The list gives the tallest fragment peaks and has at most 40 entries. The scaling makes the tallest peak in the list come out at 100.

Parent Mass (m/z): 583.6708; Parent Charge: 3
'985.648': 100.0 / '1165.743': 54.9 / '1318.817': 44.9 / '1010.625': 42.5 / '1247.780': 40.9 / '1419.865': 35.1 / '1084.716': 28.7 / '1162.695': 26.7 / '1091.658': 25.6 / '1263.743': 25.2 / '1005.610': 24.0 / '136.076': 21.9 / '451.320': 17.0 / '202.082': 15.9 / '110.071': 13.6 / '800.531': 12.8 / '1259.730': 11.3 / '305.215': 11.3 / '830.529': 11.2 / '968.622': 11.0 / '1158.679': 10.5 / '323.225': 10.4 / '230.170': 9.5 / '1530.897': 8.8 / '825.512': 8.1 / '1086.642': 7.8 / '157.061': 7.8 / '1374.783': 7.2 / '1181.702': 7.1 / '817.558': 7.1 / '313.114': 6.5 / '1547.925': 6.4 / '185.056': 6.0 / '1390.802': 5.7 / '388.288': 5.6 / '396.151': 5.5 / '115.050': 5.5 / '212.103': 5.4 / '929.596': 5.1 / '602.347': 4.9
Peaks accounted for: 451.320 [y1 +K[TMTpro]]; 817.558 [y4 +PLR]; 985.648 [y6 +PA]; 1084.716 [y7 +V]; 1247.780 [y8 +Y]; 1318.817 [y9 +A]; 1419.865 [y10 +T]; 1547.925 [y11 +Q]; 202.082 [b2 +SN]; 800.531 [y4-NH3]; 968.622 [y6-NH3]; 1530.897 [y11-NH3]; 185.056 [b2-NH3]; 313.114 [b3-NH3]; 136.076 [imm. Y]; 305.215 [tag ion]
Plausible peptides:
#1 SNQTAYVPAPLRK[TMTpro] | 99%
Monoisotopic mass: 1747.9906 Da
Precursor error: +0.0 ppm
Matched intensity: 52%
Bond coverage: 8 of 12

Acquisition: Source species: Rattus norvegicus. Experimental condition: material: hippocampus; time: young adult (8 weeks old at start); tmt mix: ethanol gavage and water gavage rats; fraction: 4. Protease for the digest: trypsin. Note that the instrument was Q Exactive HF.